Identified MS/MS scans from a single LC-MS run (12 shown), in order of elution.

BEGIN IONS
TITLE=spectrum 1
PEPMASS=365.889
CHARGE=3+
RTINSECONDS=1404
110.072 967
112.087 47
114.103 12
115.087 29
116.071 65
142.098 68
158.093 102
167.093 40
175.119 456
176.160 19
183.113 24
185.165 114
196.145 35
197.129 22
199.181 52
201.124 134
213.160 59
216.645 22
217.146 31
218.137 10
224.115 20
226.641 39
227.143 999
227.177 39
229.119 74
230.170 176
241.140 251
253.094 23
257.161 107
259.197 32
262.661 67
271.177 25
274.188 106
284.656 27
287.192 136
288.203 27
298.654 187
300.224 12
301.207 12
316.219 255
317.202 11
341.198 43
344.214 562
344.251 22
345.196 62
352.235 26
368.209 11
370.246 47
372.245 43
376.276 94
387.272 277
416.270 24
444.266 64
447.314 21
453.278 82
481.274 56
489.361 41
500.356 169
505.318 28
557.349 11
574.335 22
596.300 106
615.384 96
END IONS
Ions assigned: 110.072 [immonium H]; 112.087 [immonium R-NH3]; 158.093 [y1-NH3]; 175.119 [y1]; 185.165 [LV-CO internal]; 199.181 [IL-CO internal]; 201.124 [DI-CO internal]; 213.160 [LV internal]; 227.177 [IL internal]; 229.119 [DI internal]; 230.170 [whole tag]; 241.140 [b3²⁺]; 253.094 [HD internal]; 257.161 [y2-NH3]; 259.197 [a1]; 274.188 [y2]; 287.192 [b1]; 298.654 [b4²⁺]; 316.219 [a2]; 344.214 [b2]; 368.209 [y6-NH3²⁺]; 370.246 [y3-NH3]; 387.272 [y3]; 453.278 [a3]; 481.274 [b3]; 500.356 [y4]; 596.300 [b4]; 615.384 [y5]
Candidate: [TMT6plex]-GGHDILVR
Reliability: firm
Share of listed intensity explained: 69%; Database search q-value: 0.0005

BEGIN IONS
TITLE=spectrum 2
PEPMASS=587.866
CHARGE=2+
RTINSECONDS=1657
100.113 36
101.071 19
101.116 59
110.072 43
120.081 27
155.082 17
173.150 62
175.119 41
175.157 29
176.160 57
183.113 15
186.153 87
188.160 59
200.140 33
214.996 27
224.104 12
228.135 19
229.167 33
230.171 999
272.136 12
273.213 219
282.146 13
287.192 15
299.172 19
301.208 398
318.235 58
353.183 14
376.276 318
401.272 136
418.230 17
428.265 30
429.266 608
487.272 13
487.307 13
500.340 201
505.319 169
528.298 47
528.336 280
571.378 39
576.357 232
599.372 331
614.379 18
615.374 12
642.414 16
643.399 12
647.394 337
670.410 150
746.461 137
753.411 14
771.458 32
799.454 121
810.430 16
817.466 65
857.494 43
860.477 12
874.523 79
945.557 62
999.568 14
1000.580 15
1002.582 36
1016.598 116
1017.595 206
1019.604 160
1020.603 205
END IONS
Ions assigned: 101.071 [immonium Q]; 200.140 [QV-CO internal]; 228.135 [QV internal]; 230.171 [whole tag]; 273.213 [a1]; 299.172 [QVA internal]; 301.208 [b1]; 376.276 [y1]; 401.272 [a2]; 429.266 [b2]; 487.307 [y2-H2O]; 500.340 [a3]; 505.319 [y2]; 528.336 [b3]; 571.378 [a4]; 576.357 [y3]; 599.372 [b4]; 642.414 [a5]; 647.394 [y4]; 670.410 [b5]; 746.461 [y5]; 771.458 [a6]; 799.454 [b6]; 857.494 [y6-NH3]; 874.523 [y6]
Candidate: [TMT6plex]-AQVAAEK[TMT6plex]
Reliability: firm
Share of listed intensity explained: 73%; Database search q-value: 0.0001

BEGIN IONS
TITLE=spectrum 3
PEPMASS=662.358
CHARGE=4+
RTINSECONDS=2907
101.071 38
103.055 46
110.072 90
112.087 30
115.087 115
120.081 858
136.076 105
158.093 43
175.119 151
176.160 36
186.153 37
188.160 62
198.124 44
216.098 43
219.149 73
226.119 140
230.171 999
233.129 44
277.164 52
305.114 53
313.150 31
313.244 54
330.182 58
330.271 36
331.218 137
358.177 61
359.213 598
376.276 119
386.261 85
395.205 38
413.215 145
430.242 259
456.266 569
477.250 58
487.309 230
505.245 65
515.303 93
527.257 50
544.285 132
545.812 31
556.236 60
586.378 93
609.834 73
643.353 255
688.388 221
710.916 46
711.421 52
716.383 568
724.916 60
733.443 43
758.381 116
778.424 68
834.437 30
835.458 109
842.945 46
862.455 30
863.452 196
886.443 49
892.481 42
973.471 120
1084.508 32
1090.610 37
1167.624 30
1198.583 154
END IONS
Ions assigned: 101.071 [immonium Q]; 112.087 [immonium R-NH3]; 120.081 [immonium F]; 136.076 [immonium Y]; 158.093 [y1-NH3]; 175.119 [y1]; 198.124 [PQ-CO internal]; 216.098 [QS internal]; 226.119 [PQ internal]; 230.171 [whole tag]; 313.150 [PQS internal]; 331.218 [a1]; 358.177 [PPY internal]; 359.213 [b1]; 413.215 [y4-NH3]; 430.242 [y4]; 456.266 [b2]; 487.309 [EK[TMT6plex] internal]; 505.245 [PPYF internal]; 527.257 [y5-NH3]; 544.285 [y5]; 556.236 [PQSQD internal]; 586.378 [VEK[TMT6plex] internal]; 643.353 [y6]; 688.388 [a4]; 716.383 [b4]; 724.916 [b8²⁺]; 733.443 [FVEK[TMT6plex] internal]; 758.381 [y7]; 778.424 [y12²⁺]; 834.437 [y13-NH3²⁺]; 835.458 [a5]; 842.945 [y13²⁺]; 863.452 [b5]; 886.443 [y8]; 892.481 [y14²⁺]; 973.471 [y9]; 1084.508 [y10-NH3]; 1198.583 [y11]
Candidate: [TMT6plex]-EPPYFVEK[TMT6plex]PQSQDVNPGTR
Reliability: firm
Share of listed intensity explained: 83%; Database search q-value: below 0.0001

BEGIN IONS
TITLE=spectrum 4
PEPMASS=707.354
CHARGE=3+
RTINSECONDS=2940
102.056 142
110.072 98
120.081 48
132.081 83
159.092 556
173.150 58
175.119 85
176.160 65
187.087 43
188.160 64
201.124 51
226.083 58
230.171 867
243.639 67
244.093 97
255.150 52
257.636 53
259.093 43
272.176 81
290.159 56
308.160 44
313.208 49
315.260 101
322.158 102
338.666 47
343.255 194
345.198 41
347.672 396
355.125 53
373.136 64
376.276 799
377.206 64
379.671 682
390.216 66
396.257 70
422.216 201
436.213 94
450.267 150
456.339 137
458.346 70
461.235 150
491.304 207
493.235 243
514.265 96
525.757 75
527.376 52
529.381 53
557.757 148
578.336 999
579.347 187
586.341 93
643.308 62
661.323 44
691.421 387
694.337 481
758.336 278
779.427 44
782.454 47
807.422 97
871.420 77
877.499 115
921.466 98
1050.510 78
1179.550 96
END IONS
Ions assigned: 102.056 [immonium E]; 110.072 [immonium H]; 159.092 [immonium W]; 201.124 [IS internal]; 226.083 [NE-H2O internal]; 230.171 [whole tag]; 244.093 [NE internal]; 257.636 [b2²⁺]; 259.093 [EE internal]; 322.158 [b3²⁺]; 355.125 [NEE-H2O internal]; 373.136 [NEE internal]; 376.276 [y1]; 377.206 [b1]; 379.671 [b4²⁺]; 436.213 [b5²⁺]; 450.267 [b2-CH4SO]; 491.304 [y2]; 493.235 [b6²⁺]; 514.265 [b2]; 557.757 [b7²⁺]; 578.336 [y3]; 643.308 [b3]; 691.421 [y4]; 694.337 [b4-CH4SO]; 758.336 [b4]; 807.422 [b5-CH4SO]; 871.420 [b5]; 877.499 [y5]; 921.466 [b6-CH4SO]; 1050.510 [b7-CH4SO]; 1179.550 [b8-CH4SO]
Candidate: [TMT6plex]-M[Oxidation]HEDINEEWISDK[TMT6plex]
Reliability: firm
Share of listed intensity explained: 72%; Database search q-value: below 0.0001

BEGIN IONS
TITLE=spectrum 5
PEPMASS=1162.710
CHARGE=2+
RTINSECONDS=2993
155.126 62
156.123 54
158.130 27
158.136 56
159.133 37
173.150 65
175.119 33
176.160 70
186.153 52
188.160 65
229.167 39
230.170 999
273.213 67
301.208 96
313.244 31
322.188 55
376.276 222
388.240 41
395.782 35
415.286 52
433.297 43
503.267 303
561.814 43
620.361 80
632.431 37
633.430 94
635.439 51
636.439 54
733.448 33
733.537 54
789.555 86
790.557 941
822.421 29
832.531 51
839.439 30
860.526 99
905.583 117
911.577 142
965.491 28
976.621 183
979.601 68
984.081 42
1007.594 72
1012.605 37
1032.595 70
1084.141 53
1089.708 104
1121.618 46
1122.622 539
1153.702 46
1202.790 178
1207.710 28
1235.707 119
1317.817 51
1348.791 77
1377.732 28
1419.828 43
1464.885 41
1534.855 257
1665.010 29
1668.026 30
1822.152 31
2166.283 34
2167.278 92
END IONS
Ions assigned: 230.170 [whole tag]; 273.213 [a1]; 301.208 [b1]; 376.276 [y1]; 388.240 [b2]; 415.286 [GK[TMT6plex] internal]; 503.267 [b3]; 561.814 [b6²⁺]; 620.361 [DK[TMT6plex]F internal]; 733.448 [K[TMT6plex]FDI internal]; 733.537 [y2]; 790.557 [y3]; 832.531 [a4]; 860.526 [b4]; 905.583 [y4]; 911.577 [y10²⁺]; 976.621 [y5]; 979.601 [a5]; 1007.594 [b5]; 1012.605 [y12²⁺]; 1089.708 [y6]; 1122.622 [b6]; 1153.702 [prec-H2O²⁺]; 1202.790 [y7]; 1207.710 [a7]; 1235.707 [b7]; 1317.817 [y8]; 1348.791 [b8]; 1419.828 [b9]; 1464.885 [y9]; 1534.855 [b10]; 1822.152 [y10]
Candidate: [TMT6plex]-ASDK[TMT6plex]FDIIADGK[TMT6plex]K[TMT6plex]
Reliability: firm
Share of listed intensity explained: 77%; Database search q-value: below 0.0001

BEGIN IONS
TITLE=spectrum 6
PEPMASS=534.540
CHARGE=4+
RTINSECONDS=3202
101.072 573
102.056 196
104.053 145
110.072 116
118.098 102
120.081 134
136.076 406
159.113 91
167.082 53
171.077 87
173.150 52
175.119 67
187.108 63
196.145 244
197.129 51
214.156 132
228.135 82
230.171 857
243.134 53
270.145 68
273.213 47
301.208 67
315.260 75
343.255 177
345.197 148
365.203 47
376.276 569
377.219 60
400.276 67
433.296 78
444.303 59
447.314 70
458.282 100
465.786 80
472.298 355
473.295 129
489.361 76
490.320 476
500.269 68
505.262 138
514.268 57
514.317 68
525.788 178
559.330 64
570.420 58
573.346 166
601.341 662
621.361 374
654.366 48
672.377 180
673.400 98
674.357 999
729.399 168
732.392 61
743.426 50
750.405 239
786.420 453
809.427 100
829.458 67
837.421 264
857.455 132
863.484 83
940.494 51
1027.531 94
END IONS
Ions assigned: 101.072 [immonium Q]; 102.056 [immonium E]; 104.053 [immonium M]; 159.113 [SV-CO internal]; 187.108 [SV internal]; 228.135 [VQ internal]; 230.171 [whole tag]; 243.134 [IE internal]; 315.260 [a1]; 343.255 [b1]; 376.276 [y1]; 444.303 [a2]; 472.298 [b2]; 473.295 [y2-NH3]; 490.320 [y2]; 573.346 [a3]; 601.341 [b3]; 621.361 [y3]; 654.366 [b4-H2O]; 672.377 [b4]; 729.399 [b5]; 732.392 [y12²⁺]; 750.405 [y4]; 786.420 [b6]; 829.458 [a7]; 857.455 [b7]; 863.484 [y5]; 940.494 [b8-H2O]; 1027.531 [b9-H2O]
Candidate: [TMT6plex]-LEEAGGATSVQIEMNK[TMT6plex]
Reliability: good
Share of listed intensity explained: 60%; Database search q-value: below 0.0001

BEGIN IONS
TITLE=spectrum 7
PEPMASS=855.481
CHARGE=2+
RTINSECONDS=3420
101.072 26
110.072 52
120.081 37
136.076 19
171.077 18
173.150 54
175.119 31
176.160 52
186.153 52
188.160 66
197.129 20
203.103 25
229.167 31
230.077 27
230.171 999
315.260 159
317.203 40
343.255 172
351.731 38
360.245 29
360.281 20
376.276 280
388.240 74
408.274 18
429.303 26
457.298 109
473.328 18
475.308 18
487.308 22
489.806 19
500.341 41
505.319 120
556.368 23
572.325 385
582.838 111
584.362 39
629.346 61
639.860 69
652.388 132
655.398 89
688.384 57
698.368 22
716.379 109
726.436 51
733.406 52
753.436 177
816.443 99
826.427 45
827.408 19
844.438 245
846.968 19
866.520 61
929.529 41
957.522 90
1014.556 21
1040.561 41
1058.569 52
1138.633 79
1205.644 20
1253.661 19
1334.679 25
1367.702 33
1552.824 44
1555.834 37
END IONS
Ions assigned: 101.072 [immonium Q]; 120.081 [immonium F]; 230.077 [ND internal]; 230.171 [whole tag]; 315.260 [a1]; 343.255 [b1]; 376.276 [y1]; 429.303 [a2]; 457.298 [b2]; 487.308 [y2-H2O]; 505.319 [y2]; 572.325 [b3]; 629.346 [b4]; 652.388 [y3]; 688.384 [a5]; 698.368 [b5-H2O]; 716.379 [b5]; 753.436 [y4]; 816.443 [a6]; 826.427 [b6-H2O]; 827.408 [b6-NH3]; 844.438 [b6]; 846.968 [prec-NH3²⁺]; 866.520 [y5]; 929.529 [a7]; 957.522 [b7]; 1040.561 [b8-H2O]; 1058.569 [b8]; 1138.633 [y8]; 1205.644 [b9]; 1253.661 [y9]; 1334.679 [b10]; 1367.702 [y10]
Candidate: [TMT6plex]-LNDGSQITFEK[TMT6plex]
Reliability: firm
Share of listed intensity explained: 75%; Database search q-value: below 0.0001

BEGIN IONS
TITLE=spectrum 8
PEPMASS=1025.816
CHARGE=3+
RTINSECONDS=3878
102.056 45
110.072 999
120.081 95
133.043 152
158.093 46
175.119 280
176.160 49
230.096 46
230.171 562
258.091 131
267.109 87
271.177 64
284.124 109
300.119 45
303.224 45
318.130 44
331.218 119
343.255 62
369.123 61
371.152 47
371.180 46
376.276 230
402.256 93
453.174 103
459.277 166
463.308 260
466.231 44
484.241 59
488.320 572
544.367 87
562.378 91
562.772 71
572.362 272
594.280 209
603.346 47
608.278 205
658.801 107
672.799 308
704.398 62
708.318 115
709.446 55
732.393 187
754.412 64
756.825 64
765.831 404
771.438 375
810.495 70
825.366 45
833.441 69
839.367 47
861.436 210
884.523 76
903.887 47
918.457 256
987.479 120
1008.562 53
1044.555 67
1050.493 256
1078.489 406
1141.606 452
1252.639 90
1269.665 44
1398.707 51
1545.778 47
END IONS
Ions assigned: 102.056 [immonium E]; 110.072 [immonium H]; 120.081 [immonium F]; 133.043 [immonium C(cam)]; 158.093 [y1-NH3]; 175.119 [y1]; 230.096 [PC[Carbamidomethyl]-CO internal]; 230.171 [whole tag]; 258.091 [PC[Carbamidomethyl] internal]; 267.109 [HE internal]; 271.177 [y2-NH3]; 284.124 [PAD internal]; 303.224 [a1]; 331.218 [b1]; 402.256 [b2]; 453.174 [HEAD internal]; 459.277 [b3]; 484.241 [PADSL internal]; 488.320 [y4]; 544.367 [a4]; 572.362 [b4]; 603.346 [y5]; 608.278 [b9²⁺]; 672.799 [b10²⁺]; 704.398 [a5]; 708.318 [b11²⁺]; 732.393 [b5]; 754.412 [y7-NH3]; 756.825 [b12-H2O²⁺]; 765.831 [b12²⁺]; 771.438 [y7]; 833.441 [a6]; 839.367 [b13²⁺]; 861.436 [b6]; 884.523 [y8]; 903.887 [b14²⁺]; 918.457 [b7]; 1044.555 [y9]; 1050.493 [a8]; 1078.489 [b8]; 1141.606 [y10]; 1252.639 [y11-NH3]; 1269.665 [y11]; 1398.707 [y12]; 1545.778 [y13]
Candidate: [TMT6plex]-TAGLC[Carbamidomethyl]EGC[Carbamidomethyl]HEADFEQPC[Carbamidomethyl]LPADSLLR
Reliability: firm
Share of listed intensity explained: 83%; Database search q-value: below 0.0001

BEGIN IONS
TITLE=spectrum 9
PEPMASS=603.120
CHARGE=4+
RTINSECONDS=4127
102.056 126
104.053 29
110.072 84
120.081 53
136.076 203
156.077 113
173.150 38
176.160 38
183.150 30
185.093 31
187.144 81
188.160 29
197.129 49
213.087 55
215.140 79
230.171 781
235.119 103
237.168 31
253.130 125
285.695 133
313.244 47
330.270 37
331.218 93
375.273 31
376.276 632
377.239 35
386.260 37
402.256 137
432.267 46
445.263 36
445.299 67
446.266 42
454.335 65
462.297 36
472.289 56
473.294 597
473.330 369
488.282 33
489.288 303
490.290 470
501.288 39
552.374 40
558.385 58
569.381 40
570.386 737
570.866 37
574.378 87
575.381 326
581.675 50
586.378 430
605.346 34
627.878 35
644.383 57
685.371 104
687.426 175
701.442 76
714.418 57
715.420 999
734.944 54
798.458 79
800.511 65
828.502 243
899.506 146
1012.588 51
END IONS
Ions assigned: 102.056 [immonium E]; 185.093 [PD-CO internal]; 187.144 [IT-CO internal]; 197.129 [IT-H2O internal]; 213.087 [PD internal]; 215.140 [IT internal]; 230.171 [whole tag]; 237.168 [y2²⁺]; 285.695 [y3²⁺]; 331.218 [b1]; 376.276 [y1]; 402.256 [b2]; 445.299 [a3]; 473.294 [b3]; 473.330 [y2]; 552.374 [y3-H2O]; 558.385 [a4]; 570.386 [y3]; 586.378 [b4]; 627.878 [y7²⁺]; 685.371 [DK[TMT6plex]PD internal]; 687.426 [a5]; 715.420 [b5]; 734.944 [y9²⁺]; 800.511 [a6]; 828.502 [b6]
Candidate: [TMT6plex]-TAAIEIITLDK[TMT6plex]PDPPK[TMT6plex]
Reliability: firm
Share of listed intensity explained: 66%; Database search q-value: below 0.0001

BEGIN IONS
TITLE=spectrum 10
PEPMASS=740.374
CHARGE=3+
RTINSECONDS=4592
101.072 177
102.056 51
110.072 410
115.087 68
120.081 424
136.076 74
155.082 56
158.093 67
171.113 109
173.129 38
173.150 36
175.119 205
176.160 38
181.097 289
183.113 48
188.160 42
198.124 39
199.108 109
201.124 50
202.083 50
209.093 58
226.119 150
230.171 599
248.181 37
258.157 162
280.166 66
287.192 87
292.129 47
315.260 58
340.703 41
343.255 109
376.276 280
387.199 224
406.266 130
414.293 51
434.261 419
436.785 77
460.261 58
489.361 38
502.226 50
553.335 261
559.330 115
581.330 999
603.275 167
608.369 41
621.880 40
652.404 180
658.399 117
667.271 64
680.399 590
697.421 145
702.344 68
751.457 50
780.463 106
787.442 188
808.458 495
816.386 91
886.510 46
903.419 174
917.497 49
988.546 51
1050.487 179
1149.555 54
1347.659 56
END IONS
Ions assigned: 101.072 [immonium Q]; 102.056 [immonium E]; 120.081 [immonium F]; 158.093 [y1-NH3]; 171.113 [PT-CO internal]; 173.129 [TV-CO internal]; 175.119 [y1]; 181.097 [PT-H2O internal]; 183.113 [TV-H2O internal]; 198.124 [QP-CO internal]; 199.108 [PT internal]; 201.124 [TV internal]; 202.083 [SN internal]; 226.119 [QP internal]; 230.171 [whole tag]; 258.157 [y2-CH4SO]; 287.192 [b1]; 387.199 [y3-CH4SO]; 406.266 [a2]; 434.261 [b2]; 502.226 [y4-CH4SO]; 553.335 [a3]; 581.330 [b3]; 603.275 [y5-CH4SO]; 652.404 [a4]; 667.271 [y5]; 680.399 [b4]; 702.344 [y6-CH4SO]; 780.463 [a5]; 808.458 [b5]; 816.386 [y7-CH4SO]; 903.419 [y8-CH4SO]; 988.546 [b7-H2O]; 1050.487 [y9-CH4SO]; 1149.555 [y10-CH4SO]; 1347.659 [y12-CH4SO]
Candidate: [TMT6plex]-GFFVQPTVFSNVTDEM[Oxidation]R
Reliability: good
Share of listed intensity explained: 74%; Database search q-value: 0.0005

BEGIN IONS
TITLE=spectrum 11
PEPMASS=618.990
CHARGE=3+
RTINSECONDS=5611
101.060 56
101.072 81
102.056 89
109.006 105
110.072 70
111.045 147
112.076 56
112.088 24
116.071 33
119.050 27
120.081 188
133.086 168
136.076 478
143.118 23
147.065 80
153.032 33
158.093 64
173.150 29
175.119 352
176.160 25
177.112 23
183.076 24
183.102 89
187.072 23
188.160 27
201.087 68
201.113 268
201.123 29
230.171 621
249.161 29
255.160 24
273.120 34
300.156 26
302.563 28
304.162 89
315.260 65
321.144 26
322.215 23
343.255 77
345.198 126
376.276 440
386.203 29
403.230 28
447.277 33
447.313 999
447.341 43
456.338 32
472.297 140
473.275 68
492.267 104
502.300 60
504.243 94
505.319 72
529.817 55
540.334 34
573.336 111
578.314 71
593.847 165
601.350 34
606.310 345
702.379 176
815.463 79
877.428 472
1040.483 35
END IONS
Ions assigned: 102.056 [immonium E]; 112.088 [immonium R-NH3]; 120.081 [immonium F]; 136.076 [immonium Y]; 158.093 [y1-NH3]; 175.119 [y1]; 230.171 [whole tag]; 273.120 [y2-NH3]; 300.156 [EAV internal]; 345.198 [b1]; 386.203 [y3-NH3]; 403.230 [y3]; 492.267 [b2]; 502.300 [y4]; 573.336 [y5]; 578.314 [a3]; 606.310 [b3]; 702.379 [y6]; 815.463 [y7]; 877.428 [b6]; 1040.483 [b7]
Candidate: [TMT6plex]-DFNVGDYIEAVLDR
Reliability: firm
Share of listed intensity explained: 46%; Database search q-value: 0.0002

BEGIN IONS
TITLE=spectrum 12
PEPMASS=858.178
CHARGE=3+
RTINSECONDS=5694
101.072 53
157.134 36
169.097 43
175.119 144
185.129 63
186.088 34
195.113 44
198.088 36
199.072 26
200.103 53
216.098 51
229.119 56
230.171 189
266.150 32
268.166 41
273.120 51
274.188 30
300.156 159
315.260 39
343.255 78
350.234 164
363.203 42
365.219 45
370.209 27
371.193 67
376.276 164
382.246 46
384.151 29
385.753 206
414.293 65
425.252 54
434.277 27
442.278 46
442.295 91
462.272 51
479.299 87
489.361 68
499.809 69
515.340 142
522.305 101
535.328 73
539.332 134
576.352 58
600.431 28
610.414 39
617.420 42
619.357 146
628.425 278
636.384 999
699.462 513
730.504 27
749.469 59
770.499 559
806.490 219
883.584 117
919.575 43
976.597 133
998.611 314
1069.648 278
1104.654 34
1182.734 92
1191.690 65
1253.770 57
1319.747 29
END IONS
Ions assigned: 101.072 [immonium Q]; 157.134 [LA-CO internal]; 169.097 [PA internal]; 175.119 [y1]; 185.129 [LA internal]; 186.088 [QG internal]; 195.113 [PP internal]; 198.088 [QS-H2O internal]; 200.103 [AQ internal]; 216.098 [QS internal]; 229.119 [LD internal]; 230.171 [whole tag]; 266.150 [PPA internal]; 268.166 [GLP internal]; 273.120 [SQG internal]; 274.188 [y2]; 300.156 [ALD internal]; 315.260 [a1]; 343.255 [b1]; 363.203 [PPPA internal]; 365.219 [GLPP internal]; 371.193 [AALD internal]; 414.293 [b2]; 425.252 [y4-NH3]; 442.278 [y4]; 462.272 [PPPAV internal]; 515.340 [b3]; 522.305 [y5-NH3]; 539.332 [y5]; 600.431 [a4]; 610.414 [b4-H2O]; 619.357 [y6-NH3]; 628.425 [b4]; 636.384 [y6]; 699.462 [b5]; 749.469 [y7]; 770.499 [b6]; 806.490 [y8]; 883.584 [b7]; 919.575 [y9]; 976.597 [y10]; 998.611 [b8]; 1069.648 [b9]; 1104.654 [y11]; 1182.734 [b10]; 1191.690 [y12]; 1253.770 [b11]; 1319.747 [y13]
Candidate: [TMT6plex]-LATLAALDALAQSQGLGLPPPAVR
Reliability: firm
Share of listed intensity explained: 83%; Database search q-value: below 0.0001

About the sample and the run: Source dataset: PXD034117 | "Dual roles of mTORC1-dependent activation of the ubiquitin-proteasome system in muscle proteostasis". Organism of origin: Mus musculus. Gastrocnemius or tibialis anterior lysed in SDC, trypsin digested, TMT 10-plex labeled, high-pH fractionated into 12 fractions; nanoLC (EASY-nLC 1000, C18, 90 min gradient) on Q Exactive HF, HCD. Recorded for this sample: material: skeletal muscle. For digestion, trypsin was used. What were the spectra measured on? Q Exactive HF.